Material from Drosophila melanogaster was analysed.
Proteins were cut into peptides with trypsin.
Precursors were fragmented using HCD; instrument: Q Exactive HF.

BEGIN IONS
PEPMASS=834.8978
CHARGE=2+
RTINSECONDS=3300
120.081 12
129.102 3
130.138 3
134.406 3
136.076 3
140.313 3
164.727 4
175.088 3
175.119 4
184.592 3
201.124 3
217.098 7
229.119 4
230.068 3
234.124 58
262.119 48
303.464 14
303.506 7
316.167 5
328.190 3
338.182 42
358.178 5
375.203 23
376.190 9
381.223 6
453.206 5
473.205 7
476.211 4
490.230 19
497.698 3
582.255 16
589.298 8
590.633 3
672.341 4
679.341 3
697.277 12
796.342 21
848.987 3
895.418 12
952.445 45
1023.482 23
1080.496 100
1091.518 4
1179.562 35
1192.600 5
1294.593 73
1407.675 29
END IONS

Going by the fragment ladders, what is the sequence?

The precursor is at m/z 834.8978, its charge is 2+, and its neutral mass is 1667.781 Da.

y ladder (C-terminus first), start = water + proton (19.018):
y1 175.119: +156.101 = R
y2 338.182: +163.063 = Y
y3 453.206: +115.024 = D
y4 582.255: +129.049 = E
y5 697.277: +115.022 = D
y6 796.342: +99.065 = V
y7 895.418: +99.076 = V
y8 952.445: +57.027 = G
y9 1023.482: +71.037 = A
y10 1080.496: +57.014 = G
y11 1179.562: +99.066 = V
y12 1294.593: +115.031 = D
y13 1407.675: +113.082 = L/I
From the last y ion to the whole peptide (MH+): 261.11 = a gap (could be F + N, in either order)

b series | from N-terminus | start H+ (1.007):
b2 262.119: +261.112 = a gap (could be F + N, in either order)
b3 375.203: +113.084 = L/I
b4 490.230: +115.027 = D
b5 589.298: +99.068 = V

The steps fix [261.112 Da]LDVGAGVVDEDYR, where a mass stands for residues that they leave open. L is written for L/I.

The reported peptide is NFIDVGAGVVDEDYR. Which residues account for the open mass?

261.112 Da is NF, whose residues add up to 261.111.
Total: 1667.779 Da calculated, 1667.781 Da from the precursor.

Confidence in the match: 0.99
Fragment assignments:
y1: 175.12
y2: 338.18
y3: 453.21
y4: 582.26
y5: 697.28
y6: 796.34
y7: 895.42
y8: 952.45
y9: 1023.48
y10: 1080.50
y11: 1179.56
y12: 1294.59
y13: 1407.68
b2: 262.12
b3: 375.20
b4: 490.23
b5: 589.30
b3-NH3: 358.18
b4-NH3: 473.21
a2: 234.12
internal-ID-CO: 201.12
internal-ID: 229.12
internal-IDV: 328.19
internal-FID: 376.19
immonium F: 120.08
immonium Y: 136.08